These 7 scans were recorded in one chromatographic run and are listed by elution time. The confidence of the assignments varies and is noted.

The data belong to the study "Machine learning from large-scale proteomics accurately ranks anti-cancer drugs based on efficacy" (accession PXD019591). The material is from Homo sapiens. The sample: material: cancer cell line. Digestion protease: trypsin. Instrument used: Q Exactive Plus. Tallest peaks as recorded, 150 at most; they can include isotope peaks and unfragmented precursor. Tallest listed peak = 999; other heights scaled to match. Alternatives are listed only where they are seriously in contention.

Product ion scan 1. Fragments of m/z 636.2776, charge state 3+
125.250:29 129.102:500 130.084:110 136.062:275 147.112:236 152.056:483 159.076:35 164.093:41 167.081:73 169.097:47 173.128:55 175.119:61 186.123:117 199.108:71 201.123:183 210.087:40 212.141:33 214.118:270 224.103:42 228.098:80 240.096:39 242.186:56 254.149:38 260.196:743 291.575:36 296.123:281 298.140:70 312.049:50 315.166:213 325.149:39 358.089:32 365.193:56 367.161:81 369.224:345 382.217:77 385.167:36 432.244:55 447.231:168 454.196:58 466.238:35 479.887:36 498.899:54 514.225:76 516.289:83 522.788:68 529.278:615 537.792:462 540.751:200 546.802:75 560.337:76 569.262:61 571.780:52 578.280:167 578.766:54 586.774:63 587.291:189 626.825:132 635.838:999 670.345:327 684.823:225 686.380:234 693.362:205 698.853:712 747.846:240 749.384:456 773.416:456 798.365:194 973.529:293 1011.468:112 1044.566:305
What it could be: {"GGVTGS(+79.97)PEASISGS(+79.97)KGDLK": 0.75, "GGVTGS(+79.97)PEASIS(+79.97)GSKGDLK": 0.20}
Positional isomers that this scan does not fully resolve.
Interpreted peaks, taking the likeliest candidate:
129.102	y1-18
130.084	y1-17
147.112	y1
186.123	a3
214.118	b3
242.186	y2-18
260.196	y2
298.140	internal PEA
315.166	b4
432.244	y4
522.788	y11-98(2+)
560.337	y5
571.780	y11(2+)
684.823	y13(2+)
686.380	y7-98
747.846	y15-98(2+)
773.416	y8-98
798.365	y16-98(2+)
973.529	y10-98
1044.566	y11-98

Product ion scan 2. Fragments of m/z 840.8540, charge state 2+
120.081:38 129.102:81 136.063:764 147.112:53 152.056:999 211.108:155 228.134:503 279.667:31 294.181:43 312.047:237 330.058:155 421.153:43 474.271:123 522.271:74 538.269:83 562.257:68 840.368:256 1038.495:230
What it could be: {"VQM(+15.99)TS(+79.97)PSSTGSPMFK": 0.80, "VQM(+15.99)T(+79.97)SPSSTGSPMFK": 0.10}
Positional isomers that this scan does not fully resolve.
Interpreted peaks, taking the likeliest candidate:
120.081	imm. F
129.102	y1-18
147.112	y1
211.108	b2-17
228.134	b2
294.181	y2
522.271	y4
1038.495	y10

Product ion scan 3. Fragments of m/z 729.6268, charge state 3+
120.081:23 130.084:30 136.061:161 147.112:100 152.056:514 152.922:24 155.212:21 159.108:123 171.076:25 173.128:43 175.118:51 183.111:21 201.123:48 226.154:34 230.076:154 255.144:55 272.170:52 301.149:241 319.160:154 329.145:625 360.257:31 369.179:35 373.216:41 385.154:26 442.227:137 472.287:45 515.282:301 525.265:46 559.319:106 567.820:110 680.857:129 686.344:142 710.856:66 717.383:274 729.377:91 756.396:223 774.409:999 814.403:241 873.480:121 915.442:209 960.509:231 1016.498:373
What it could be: {"TS(+79.97)STC(+57.02)SNES(+79.97)LSVGGTSVTPR": 0.25, "TSS(+79.97)TC(+57.02)SNES(+79.97)LSVGGTSVTPR": 0.10, "T(+79.97)SSTC(+57.02)SNES(+79.97)LSVGGTSVTPR": 0.10, "TS(+79.97)STC(+57.02)S(+79.97)NESLSVGGTSVTPR": 0.10}
Positional isomers that this scan does not fully resolve.
Interpreted peaks, taking the likeliest candidate:
171.076	b2-98
175.118	y1
255.144	y2-17
272.170	y2
301.149	internal SVGG
373.216	y3
472.287	y4
559.319	y5
717.383	y7
756.396	y8-18
774.409	y8
873.480	y9
960.509	y10

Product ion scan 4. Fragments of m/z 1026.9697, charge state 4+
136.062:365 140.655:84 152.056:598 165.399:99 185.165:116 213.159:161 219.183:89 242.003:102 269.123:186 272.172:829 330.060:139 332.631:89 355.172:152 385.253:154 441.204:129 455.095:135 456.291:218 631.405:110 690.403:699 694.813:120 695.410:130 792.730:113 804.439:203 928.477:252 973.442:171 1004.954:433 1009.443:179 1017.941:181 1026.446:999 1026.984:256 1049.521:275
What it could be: unassigned

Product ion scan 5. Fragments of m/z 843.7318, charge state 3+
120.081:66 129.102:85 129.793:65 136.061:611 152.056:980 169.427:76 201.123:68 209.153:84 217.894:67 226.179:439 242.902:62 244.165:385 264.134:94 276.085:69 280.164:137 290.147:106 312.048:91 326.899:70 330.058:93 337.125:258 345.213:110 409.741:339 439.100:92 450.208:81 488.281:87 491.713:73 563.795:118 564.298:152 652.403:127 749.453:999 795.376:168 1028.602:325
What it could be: {"LSPFHGSS(+79.97)PPQSTPLS(+79.97)PPPLTPK": 0.40, "LSPFHGSSPPQST(+79.97)PLS(+79.97)PPPLTPK": 0.15, "LS(+79.97)PFHGSSPPQSTPLS(+79.97)PPPLTPK": 0.15, "LSPFHGS(+79.97)SPPQSTPLS(+79.97)PPPLTPK": 0.10}
Positional isomers that this scan does not fully resolve.
Interpreted peaks, taking the likeliest candidate:
120.081	imm. F
129.102	y1-18
201.123	b2
244.165	y2
280.164	b3-18
345.213	y3
409.741	y8-98(2+)
563.795	y10(2+)
564.298	y10(2+)+i
652.403	y6
749.453	y7
795.376	b8-98

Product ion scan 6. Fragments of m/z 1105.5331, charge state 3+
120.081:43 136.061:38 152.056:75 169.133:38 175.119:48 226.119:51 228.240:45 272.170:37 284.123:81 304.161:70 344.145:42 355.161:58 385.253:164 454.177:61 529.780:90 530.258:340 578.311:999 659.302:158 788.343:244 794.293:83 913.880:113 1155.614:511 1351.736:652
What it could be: {"LTDPKEDPIY(+79.97)DEPEGLAPVPPQGLYDLPR": 0.35, "LT(+79.97)DPKEDPIYDEPEGLAPVPPQGLYDLPR": 0.25}
Positional isomers that this scan does not fully resolve.
Interpreted peaks, taking the likeliest candidate:
175.119	y1
226.119	internal PQ
272.170	y2
284.123	internal PEG
385.253	y3
529.780	y9(2+)
578.311	y10(2+)
1155.614	y10
1351.736	y12

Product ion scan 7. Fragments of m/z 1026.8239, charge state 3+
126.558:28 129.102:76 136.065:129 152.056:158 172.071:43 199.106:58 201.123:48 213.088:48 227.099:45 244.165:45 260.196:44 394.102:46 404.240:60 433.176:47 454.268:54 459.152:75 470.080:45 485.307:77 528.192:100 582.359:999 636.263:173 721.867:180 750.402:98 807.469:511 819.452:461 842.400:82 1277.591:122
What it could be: {"LSLTSDPEEGDPLALGPES(+79.97)PGEPQPPQLK": 0.60}
Interpreted peaks:
129.102	y1-18
201.123	b2
213.088	internal DP
260.196	y2
394.102	internal PES(+79.97)
404.240	y7(2+)
485.307	y4
528.192	internal PEEGD
582.359	y5
721.867	y14-98(2+)
807.469	y7